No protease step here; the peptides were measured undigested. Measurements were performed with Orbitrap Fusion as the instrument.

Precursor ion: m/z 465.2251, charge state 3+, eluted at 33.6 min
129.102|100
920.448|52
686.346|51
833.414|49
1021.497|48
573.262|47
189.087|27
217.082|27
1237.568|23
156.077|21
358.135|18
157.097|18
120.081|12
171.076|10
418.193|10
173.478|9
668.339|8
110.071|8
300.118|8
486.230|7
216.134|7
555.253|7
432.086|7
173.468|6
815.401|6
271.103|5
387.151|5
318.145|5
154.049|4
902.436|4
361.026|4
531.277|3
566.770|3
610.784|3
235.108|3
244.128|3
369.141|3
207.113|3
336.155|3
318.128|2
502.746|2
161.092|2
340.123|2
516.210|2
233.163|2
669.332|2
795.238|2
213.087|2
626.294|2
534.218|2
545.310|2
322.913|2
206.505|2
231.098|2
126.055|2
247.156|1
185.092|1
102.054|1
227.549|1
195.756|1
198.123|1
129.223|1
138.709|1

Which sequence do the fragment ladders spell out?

Precursor: m/z 465.2251; charge: 3+; neutral mass: 1392.653 Da.

y ions: C-terminus first, starting mass water plus a proton (19.018):
y1 156.077: +137.059 = H
y2 271.103: +115.026 = D
y3 358.135: +87.032 = S
y4 486.230: +128.095 = K
y5 573.262: +87.032 = S
y6 686.346: +113.084 = L/I
y7 833.414: +147.068 = F
y8 920.448: +87.034 = S
y9 1021.497: +101.049 = T
y11 1237.568: +216.071 = a gap that could be D + T, or E + S
Last y -> MH+ (whole peptide): 156.09 = a gap that could be R, or G + V

From a start of one proton (1.007), the b ions read from the N-terminal end:
b 157.097: +156.090 = a gap that could be R, or G + V
b 244.128: +87.031 = S

b 244.128 plus y 1021.497 differs from the neutral mass plus two protons by 129.04 = E

Together the steps give [156.090 Da]SETSFLSKSDH, with each open stretch written as its mass. Read L as L or I.

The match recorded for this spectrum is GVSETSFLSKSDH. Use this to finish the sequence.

156.090: GV, 156.090 by calculation
The whole peptide comes to 1392.652 Da, against 1392.653 measured.

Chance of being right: 99%
Peaks accounted for: y1 +H = 156.077 | y2 +D = 271.103 | y3 +S = 358.135 | y4 +K = 486.230 | y5 +S = 573.262 | y6 +L = 686.346 | y7 +F = 833.414 | y8 +S = 920.448 | y9 +T = 1021.497 | y11 +SE = 1237.568 | b2 +GV = 157.097 | b3 +S = 244.128 | y3-H2O = 340.123 | y4-NH3 2+ = 235.108 | y5-H2O = 555.253 | y6-H2O = 668.339 | y7-H2O = 815.401 | y8-H2O = 902.436 | y10-H2O 2+ = 566.770 | a2 = 129.102 | a3 = 216.134 | internal-TS-CO = 161.092 | internal-TS-H2O = 171.076 | internal-TS = 189.087 | internal-ET-H2O = 213.087 | internal-SE = 217.082 | internal-ET = 231.098 | internal-SET-H2O = 300.118 | internal-SET = 318.128 | internal-TSF-H2O = 318.145 | internal-TSF = 336.155 | internal-SKSD = 418.193 | imm. E = 102.054 | imm. H = 110.071 | imm. F = 120.081